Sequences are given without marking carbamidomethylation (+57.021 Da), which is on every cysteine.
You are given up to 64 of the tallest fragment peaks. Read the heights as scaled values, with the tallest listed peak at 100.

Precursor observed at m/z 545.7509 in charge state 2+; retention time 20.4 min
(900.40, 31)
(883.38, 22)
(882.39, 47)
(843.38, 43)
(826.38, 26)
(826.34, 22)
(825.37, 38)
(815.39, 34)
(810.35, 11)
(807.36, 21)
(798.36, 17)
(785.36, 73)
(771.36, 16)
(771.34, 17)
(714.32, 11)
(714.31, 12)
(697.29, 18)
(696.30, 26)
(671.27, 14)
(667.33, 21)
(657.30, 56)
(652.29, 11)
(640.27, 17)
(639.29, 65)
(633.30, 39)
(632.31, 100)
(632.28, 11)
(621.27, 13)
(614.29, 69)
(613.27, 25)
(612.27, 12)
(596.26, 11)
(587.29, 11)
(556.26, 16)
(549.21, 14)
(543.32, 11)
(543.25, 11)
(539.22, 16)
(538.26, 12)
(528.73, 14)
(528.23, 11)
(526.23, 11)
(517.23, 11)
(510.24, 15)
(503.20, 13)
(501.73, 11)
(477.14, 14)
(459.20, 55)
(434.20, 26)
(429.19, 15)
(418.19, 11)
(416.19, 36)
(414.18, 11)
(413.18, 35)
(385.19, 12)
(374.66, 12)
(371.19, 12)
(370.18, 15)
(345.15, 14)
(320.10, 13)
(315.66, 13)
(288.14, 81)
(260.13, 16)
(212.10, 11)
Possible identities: {"TWGNPTWGTA": "very strong"}
PTMs: none
Formula: C50H67N13O15
Theoretical neutral mass: 1089.4880 Da
Error: -0.7 ppm
Matched intensity: 60%
Bond coverage: 7 of 9
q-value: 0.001
What each peak is:
int NP	212.10
a2	260.13
b2	288.14
b3	345.15
int PTW	385.19
y4-H2O	416.19
y4	434.20
b4	459.20
y5-H2O	517.23
b5-NH3	539.22
b5	556.26
y6-H2O	614.29
y6	632.31
b6-H2O	639.29
b6-NH3	640.27
b6	657.30
y8-H2O	785.36
a7	815.39
b7-H2O	825.37
b7-NH3	826.34
b7	843.38
b8-H2O	882.39
b8-NH3	883.38
b8	900.40

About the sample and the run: Organisms in this study: Pichia kudriavzevii and Pichia kluyveri. The study examines the physiological strategies by which native Pichia yeasts antagonise the grey mould fungus Botrytis cinerea. Proteomes of Pichia kluyveri and Pichia kudriavzevii grown in mono-culture were profiled by label-free proteomics; only one run per species is deposited here. Conditions of this sample: material: cells from culture; treatment: mono-culture. The digesting enzyme was trypsin. Measured on timsTOF Pro.